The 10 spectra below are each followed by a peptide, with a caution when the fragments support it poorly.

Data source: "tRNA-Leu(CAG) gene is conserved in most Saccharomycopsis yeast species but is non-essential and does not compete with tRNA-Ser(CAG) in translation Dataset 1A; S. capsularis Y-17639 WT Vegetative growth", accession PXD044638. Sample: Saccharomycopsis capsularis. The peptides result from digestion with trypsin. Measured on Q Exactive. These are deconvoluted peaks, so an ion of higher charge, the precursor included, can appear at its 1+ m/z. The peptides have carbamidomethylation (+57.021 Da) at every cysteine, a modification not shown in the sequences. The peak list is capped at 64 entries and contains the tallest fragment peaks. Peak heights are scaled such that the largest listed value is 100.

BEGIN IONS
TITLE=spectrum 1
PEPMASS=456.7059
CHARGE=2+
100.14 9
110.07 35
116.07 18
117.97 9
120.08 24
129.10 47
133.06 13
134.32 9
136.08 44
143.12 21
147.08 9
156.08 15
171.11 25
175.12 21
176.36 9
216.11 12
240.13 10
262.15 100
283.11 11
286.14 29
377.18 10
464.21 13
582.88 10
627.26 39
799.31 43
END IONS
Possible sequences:
1. LGDYSDSR [0.98]
Molecular formula: C37H57N11O16
Protein: Mitochondrial fission 1 protein (DASC09_045190, A0AAV5QR23)
Position in protein: 92-99
Order not fixed by the main ion series: none
Fragment annotation: 175.12 y1, 262.15 y2, 377.18 y3, 464.21 y4, 627.26 y5, 799.31 y7, 171.11 b2, 286.14 b3, 143.12 a2, 136.08 Y immonium

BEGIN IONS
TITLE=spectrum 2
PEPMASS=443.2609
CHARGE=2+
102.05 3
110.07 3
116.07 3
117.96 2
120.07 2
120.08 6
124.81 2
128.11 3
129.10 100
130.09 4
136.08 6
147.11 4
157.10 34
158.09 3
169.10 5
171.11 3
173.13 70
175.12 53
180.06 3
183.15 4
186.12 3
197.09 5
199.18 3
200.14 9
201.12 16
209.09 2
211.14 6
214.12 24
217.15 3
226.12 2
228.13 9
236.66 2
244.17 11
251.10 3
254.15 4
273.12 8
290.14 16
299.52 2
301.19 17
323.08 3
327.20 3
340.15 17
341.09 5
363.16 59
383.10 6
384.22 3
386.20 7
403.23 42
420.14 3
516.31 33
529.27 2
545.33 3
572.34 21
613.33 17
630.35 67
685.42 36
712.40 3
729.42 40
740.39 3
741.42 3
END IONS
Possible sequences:
1. GVVNIIDR [0.98]
Molecular formula: C38H68N12O12
Protein: Elongation factor G, mitochondrial (MEF1, A0AAV5QVK4)
Position in protein: 236-243
Order not fixed by the main ion series: G1-V2
Fragment annotation: 175.12 y1, 290.14 y2, 403.23 y3, 516.31 y4, 630.35 y5, 729.42 y6, 157.10 b2, 158.09 y1-NH3, 273.12 y2-NH3, 386.20 y3-NH3, 613.33 y5-NH3, 712.40 y6-NH3, 129.10 a2, 186.12 internal VN-CO, 200.14 internal NI-CO, 214.12 internal VN, 228.13 internal NI, 327.20 internal VNI

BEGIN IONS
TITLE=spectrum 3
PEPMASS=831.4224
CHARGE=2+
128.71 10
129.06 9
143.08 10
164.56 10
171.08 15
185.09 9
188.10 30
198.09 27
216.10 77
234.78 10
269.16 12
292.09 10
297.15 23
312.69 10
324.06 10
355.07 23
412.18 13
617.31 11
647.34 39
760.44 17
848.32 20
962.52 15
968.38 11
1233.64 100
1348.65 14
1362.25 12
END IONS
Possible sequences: unidentified

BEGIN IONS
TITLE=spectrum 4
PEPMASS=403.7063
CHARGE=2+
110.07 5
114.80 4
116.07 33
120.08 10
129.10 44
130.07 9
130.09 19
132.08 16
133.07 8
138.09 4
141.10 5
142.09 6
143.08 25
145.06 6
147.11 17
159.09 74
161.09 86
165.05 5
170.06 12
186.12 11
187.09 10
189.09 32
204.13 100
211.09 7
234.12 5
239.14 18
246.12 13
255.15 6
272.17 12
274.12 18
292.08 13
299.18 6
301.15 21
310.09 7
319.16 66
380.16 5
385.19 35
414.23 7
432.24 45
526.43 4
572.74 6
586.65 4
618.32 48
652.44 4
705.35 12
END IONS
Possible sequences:
1. TSWLDGK [0.98]
Molecular formula: C36H55N9O12
Protein: Peptidyl-prolyl cis-trans isomerase (DASC09_038930, A0AAV5QQZ5)
Position in protein: 151-157
Order not fixed by the main ion series: none
Fragment annotation: 147.11 y1, 204.13 y2, 319.16 y3, 432.24 y4, 618.32 y5, 705.35 y6, 189.09 b2, 129.10 y1-H2O, 130.09 y1-NH3, 186.12 y2-H2O, 301.15 y3-H2O, 414.23 y4-H2O, 161.09 a2, 246.12 internal SW-CO, 274.12 internal SW, 159.09 W immonium

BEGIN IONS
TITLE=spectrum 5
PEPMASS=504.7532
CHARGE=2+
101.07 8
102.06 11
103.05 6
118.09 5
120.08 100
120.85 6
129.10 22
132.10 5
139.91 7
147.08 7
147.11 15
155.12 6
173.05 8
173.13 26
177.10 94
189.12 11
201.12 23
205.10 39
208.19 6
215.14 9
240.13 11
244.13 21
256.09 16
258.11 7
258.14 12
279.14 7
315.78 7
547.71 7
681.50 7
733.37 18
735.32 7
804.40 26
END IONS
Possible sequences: no confident match

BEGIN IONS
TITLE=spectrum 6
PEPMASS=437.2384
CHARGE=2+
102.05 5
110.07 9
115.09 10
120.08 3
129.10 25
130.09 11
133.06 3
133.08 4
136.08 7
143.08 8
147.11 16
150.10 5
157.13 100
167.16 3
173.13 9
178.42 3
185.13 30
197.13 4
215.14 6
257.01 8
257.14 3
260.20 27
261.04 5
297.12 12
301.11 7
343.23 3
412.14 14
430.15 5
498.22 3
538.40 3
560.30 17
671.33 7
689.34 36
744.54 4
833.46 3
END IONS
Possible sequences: unassigned

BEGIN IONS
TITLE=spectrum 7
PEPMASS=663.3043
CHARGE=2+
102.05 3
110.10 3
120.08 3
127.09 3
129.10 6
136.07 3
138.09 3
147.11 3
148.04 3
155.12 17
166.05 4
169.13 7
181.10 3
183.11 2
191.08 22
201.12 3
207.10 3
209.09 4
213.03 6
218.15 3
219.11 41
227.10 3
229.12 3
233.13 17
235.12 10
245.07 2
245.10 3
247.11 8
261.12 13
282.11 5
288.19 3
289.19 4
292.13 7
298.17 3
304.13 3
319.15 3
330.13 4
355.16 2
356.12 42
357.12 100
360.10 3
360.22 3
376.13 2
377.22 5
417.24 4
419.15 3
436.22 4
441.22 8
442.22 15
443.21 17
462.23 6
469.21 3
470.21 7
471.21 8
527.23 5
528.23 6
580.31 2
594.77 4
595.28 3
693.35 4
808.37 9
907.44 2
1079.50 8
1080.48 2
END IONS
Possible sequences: unassigned

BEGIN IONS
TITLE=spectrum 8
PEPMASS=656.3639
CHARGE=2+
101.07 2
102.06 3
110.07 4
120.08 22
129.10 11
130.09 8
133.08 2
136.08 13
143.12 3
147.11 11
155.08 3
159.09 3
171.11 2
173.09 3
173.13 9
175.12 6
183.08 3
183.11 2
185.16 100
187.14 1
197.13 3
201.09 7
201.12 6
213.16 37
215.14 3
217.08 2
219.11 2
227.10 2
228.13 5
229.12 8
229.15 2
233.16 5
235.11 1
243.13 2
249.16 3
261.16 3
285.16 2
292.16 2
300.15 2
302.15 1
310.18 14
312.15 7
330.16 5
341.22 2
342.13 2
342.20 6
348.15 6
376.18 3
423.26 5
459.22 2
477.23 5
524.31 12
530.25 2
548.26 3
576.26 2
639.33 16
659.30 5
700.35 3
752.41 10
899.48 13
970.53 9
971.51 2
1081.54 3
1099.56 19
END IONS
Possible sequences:
1. IIEGFIDTLYK [0.98]
Molecular formula: C63H98N12O18
Protein: sphinganine-1-phosphate aldolase (DASC09_036950, A0AAV5QN70)
Position in protein: 564-574
Order not fixed by the main ion series: I1-G4
Fragment annotation: 147.11 y1, 310.18 y2, 423.26 y3, 524.31 y4, 639.33 y5, 752.41 y6, 899.48 y7, 129.10 y1-H2O, 130.09 y1-NH3, 292.16 y2-H2O, 300.15 internal IEG, 312.15 internal IDT-H2O, 330.16 internal IDT, 376.18 internal FID, 477.23 internal FIDT, 102.06 E immonium, 120.08 F immonium, 136.08 Y immonium

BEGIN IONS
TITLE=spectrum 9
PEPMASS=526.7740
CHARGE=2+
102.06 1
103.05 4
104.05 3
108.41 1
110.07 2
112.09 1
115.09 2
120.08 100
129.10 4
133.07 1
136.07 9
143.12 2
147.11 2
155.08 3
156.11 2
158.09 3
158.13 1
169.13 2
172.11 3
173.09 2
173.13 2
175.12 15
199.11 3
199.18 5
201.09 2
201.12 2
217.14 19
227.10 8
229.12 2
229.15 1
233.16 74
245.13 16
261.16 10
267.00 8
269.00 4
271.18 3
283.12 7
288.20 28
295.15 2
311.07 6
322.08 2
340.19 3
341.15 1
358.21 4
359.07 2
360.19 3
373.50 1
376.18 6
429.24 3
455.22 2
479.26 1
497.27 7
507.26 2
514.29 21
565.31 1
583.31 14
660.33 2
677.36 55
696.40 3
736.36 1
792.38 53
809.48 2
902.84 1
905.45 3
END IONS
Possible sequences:
1. FLDYPEIR [0.75]
Fragment annotation: 175.12 y1, 288.20 y2, 514.29 y4, 677.36 y5, 792.38 y6, 261.16 b2, 376.18 b3, 158.09 y1-NH3, 271.18 y2-NH3, 497.27 y4-NH3, 660.33 y5-NH3, 233.16 a2, 199.11 internal PE-CO, 201.12 internal LD-CO, 227.10 internal PE, 229.12 internal LD, 340.19 internal PEI, 102.06 E immonium, 112.09 R-NH3 immonium, 120.08 F immonium, 136.07 Y immonium

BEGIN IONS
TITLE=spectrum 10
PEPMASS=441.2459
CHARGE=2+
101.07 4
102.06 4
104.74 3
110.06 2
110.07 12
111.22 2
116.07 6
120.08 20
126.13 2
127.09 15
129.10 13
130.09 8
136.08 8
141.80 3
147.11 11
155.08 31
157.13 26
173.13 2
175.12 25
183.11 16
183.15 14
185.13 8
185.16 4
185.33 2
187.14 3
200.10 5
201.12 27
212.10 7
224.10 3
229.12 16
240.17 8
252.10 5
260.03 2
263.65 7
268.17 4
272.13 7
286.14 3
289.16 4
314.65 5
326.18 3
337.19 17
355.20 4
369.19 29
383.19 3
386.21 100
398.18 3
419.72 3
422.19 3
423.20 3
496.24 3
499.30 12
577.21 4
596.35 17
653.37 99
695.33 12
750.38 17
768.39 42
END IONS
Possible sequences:
1. IDGPIPNR [0.98]
Molecular formula: C38H64N12O12
Protein: Acetyl-CoA carboxylase (DASC09_011690, A0AAV5QGQ6)
Position in protein: 1197-1204
Order not fixed by the main ion series: none
Fragment annotation: 175.12 y1, 289.16 y2, 386.21 y3, 499.30 y4, 596.35 y5, 653.37 y6, 768.39 y7, 229.12 b2, 286.14 b3, 383.19 b4, 272.13 y2-NH3, 369.19 y3-NH3, 750.38 y7-H2O, 201.12 a2, 355.20 a4, 127.09 internal GP-CO, 155.08 internal GP, 212.10 internal PN